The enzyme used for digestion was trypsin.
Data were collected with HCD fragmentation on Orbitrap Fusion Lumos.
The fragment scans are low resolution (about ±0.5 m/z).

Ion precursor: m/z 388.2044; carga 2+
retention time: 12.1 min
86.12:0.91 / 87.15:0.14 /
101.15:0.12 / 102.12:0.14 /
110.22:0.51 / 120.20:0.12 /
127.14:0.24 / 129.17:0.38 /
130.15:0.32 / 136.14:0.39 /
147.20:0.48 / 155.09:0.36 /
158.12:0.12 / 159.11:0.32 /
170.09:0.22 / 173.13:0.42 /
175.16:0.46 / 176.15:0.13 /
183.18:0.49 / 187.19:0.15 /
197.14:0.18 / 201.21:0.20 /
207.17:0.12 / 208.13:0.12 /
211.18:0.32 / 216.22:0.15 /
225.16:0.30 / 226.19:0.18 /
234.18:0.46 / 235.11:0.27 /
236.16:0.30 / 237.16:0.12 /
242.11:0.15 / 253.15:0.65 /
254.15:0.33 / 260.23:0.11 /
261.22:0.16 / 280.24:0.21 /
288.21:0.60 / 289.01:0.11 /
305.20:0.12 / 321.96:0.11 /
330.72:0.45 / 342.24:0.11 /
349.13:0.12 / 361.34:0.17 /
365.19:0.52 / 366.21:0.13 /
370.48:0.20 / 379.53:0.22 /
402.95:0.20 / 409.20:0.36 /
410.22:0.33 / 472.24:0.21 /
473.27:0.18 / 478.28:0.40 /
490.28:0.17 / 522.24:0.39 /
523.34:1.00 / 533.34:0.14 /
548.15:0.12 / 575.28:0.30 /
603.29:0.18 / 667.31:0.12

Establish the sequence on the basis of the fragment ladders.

With m/z 388.2044 and charge 2+, the precursor has a neutral mass of 774.394 Da.

Take water plus a proton (19.018) as the start and read the y series from the C-terminus:
y1 147.20: +128.18 = K/Q
y2 234.18: +86.98 = S
y3 365.19: +131.01 = M
y4 478.28: +113.09 = L/I
y5 575.28: +97.00 = P
Step from the last y ion to MH+: 200.12 = possibly A + E, or L/I + S, or T + V (order not shown)

Putting the steps together: {200.12}PLMS(K/Q). This is not a full sequence. Mass does not tell L from I, so L stands for either.

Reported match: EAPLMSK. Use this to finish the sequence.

Gap 200.12 -> EA (200.080)
The whole peptide comes to 774.395 Da, against 774.394 measured.

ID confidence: 0.99
Annotation: 86.12 is L/I immonium, 102.12 is a1, 129.17 is y1-H2O, 147.20 is y1, 173.13 is a2, 183.18 is b2-H2O, 201.21 is b2, 234.18 is y2, 280.24 is b3-H2O, 288.21 is y5++, 365.19 is y3, 366.21 is y3 M+1, 379.53 is precursor-H2O++, 478.28 is y4, 575.28 is y5